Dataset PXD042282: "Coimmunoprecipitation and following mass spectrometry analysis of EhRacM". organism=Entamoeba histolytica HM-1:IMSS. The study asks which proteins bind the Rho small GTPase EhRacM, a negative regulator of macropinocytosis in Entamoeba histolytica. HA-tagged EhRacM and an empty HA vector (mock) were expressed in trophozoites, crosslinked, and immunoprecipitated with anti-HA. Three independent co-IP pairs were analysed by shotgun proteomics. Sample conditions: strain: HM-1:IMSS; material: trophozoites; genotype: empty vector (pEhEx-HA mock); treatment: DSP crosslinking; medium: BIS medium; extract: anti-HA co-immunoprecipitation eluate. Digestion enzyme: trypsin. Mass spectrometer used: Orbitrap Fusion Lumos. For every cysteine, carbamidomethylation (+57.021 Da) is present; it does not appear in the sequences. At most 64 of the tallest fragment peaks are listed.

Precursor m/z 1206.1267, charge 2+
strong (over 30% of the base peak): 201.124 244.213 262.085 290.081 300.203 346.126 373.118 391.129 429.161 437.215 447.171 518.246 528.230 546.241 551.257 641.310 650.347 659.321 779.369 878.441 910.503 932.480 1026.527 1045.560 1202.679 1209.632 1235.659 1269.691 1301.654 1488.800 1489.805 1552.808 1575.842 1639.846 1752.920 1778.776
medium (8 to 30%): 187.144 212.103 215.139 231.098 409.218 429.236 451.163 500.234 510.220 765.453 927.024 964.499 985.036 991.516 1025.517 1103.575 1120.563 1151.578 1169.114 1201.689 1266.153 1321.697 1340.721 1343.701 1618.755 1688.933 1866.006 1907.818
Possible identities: {"TEDTVIISPDAPM(+15.99)IFTLSFLGK": "90%"}
PTMs: oxidation on M13
Chemical formula: C110H175N23O35S
Share of listed intensity explained: 38%
Bonds covered: 10 of 21
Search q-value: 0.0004
Observed mass: 2410.239 Da
Residues whose order the peaks leave open: T1-E2, P9-D10, P12-F15, T16-K22
Annotation: b2 (231.098), b3 (346.126), b4-H2O (429.161), int(DTVI) (429.236), b4 (447.171), a5 (518.246), b5-H2O (528.230), b5 (546.241), b6-H2O (641.310), b6 (659.321), y7 (765.453), y11 (1269.691), y12 (1340.721), y14-CH4SO (1488.800), y14-CH4SO isotope (1489.805), y14 (1552.808), y15-CH4SO (1575.842), y15 (1639.846), y16-CH4SO (1688.933), y16 (1752.920), y17 (1866.006)